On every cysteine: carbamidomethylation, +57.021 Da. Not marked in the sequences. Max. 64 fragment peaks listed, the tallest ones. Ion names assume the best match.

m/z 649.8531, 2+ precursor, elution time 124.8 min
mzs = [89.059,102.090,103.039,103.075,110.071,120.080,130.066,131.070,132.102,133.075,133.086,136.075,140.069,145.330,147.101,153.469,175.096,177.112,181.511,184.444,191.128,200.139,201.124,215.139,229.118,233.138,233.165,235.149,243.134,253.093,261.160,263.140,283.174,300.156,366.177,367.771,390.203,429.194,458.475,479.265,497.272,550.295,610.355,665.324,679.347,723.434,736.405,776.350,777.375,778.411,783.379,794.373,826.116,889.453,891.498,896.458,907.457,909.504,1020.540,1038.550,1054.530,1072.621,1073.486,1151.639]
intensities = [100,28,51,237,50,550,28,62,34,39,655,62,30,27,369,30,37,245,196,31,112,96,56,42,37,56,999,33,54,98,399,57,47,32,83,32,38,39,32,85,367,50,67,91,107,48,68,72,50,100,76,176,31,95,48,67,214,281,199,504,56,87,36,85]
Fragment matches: y1 +L 132.10, y4 +HDL 497.27, y5 +I 610.36, y6 +L 723.43, y8 +GE 909.50, y9 +E 1038.55, y10 +L 1151.64, b2 +FL 261.16, b3 +E 390.20, b9 1054.53, y4-18 479.27, y8-18 891.50, y9-18 1020.54, a2 233.17, int. DL-28 201.12, int. LE-28 215.14, int. DL 229.12, int. LE 243.13, int. HD 253.09, int. LEG 300.16, int. IHD 366.18, immonium H 110.07, immonium F 120.08
Match: FLEGELIHDLL - 0.99
Chemical formula: C61H95N13O18 | Precursor mass error: -0.1 ppm | Share of listed intensity explained: 51% | Bond coverage: 8 of 10 | Protein match: Eukaryotic translation initiation factor 3 subunit M (EIF3M, Q7L2H7) | Location: 231-241 | Species: Homo sapiens

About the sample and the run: Sample source (organism): Homo sapiens. Sample details: strain: HEK293T; material: cells; genotype: overexpression of FLAG-tagged LARS; extract: anti-FLAG affinity purification, in-gel digest of LARS band. Digestion was done with trypsin. Analysis was carried out on Orbitrap Eclipse.